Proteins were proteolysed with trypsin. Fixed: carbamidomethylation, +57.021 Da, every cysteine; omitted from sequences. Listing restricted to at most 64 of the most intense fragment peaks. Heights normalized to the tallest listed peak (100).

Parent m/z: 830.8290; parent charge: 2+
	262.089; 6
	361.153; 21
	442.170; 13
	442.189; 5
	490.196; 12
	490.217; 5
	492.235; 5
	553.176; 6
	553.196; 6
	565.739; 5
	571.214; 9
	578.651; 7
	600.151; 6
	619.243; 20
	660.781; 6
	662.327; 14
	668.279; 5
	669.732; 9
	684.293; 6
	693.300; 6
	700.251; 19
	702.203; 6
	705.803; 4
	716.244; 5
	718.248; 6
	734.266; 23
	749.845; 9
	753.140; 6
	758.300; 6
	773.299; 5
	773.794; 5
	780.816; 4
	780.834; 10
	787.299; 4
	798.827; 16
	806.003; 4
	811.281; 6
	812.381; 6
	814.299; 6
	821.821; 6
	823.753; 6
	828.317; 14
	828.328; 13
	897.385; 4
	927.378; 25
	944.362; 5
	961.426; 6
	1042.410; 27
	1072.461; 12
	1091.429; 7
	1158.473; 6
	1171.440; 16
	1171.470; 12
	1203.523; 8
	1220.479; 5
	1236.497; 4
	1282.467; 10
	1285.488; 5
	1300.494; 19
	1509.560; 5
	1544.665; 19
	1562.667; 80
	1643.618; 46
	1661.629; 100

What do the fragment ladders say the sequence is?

With a charge of 2+, the precursor at m/z 830.8290 amounts to 1659.643 Da as a neutral molecule.

Here is the y series, read from the C-terminus and starting from water plus a proton (19.018):
y ion 442.170: +423.152 = residues not identified by this step
y ion 571.214: +129.044 = E
y ion 700.251: +129.037 = E
y ion 828.317: +128.066 = Q
y ion 927.378: +99.061 = V
y ion 1042.410: +115.032 = D
y ion 1171.440: +129.030 = E
y ion 1300.494: +129.054 = E
From the last y ion up to MH+: 360.16 = residues not identified by this step

The b ions, taken from the N-terminus, build up from a proton (1.007):
b2 262.089: +261.082 = a gap (could be C(+57.02) + T, or M(+15.99) + N, in either order)
b3 361.153: +99.064 = V
b4 490.196: +129.043 = E
b5 619.243: +129.047 = E
b6 734.266: +115.023 = D

Combined: [gap 261.082]VEEDVQEE[gap 423.152]. These steps give only the mass of each gap.

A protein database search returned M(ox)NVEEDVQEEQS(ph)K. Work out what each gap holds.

Gap 261.082 -> M(ox)N (261.078)
Gap 423.152 -> QS(ph)K (423.152)
Calculated mass 1659.634 Da; observed 1659.643 Da.

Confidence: firm
Annotation:
262.09 → b2
361.15 → b3
442.17 → y3
490.20 → b4
553.20 → y4-H2O
571.21 → y4
619.24 → b5
700.25 → y5
716.24 → b6-H2O
734.27 → b6
798.83 → parent-CH4SO++
811.28 → y6-NH3
821.82 → parent-H2O++
828.32 → y6
927.38 → y7
944.36 → b8-NH3
1042.41 → y8
1171.44 → y9
1282.47 → y10-H2O
1300.49 → y10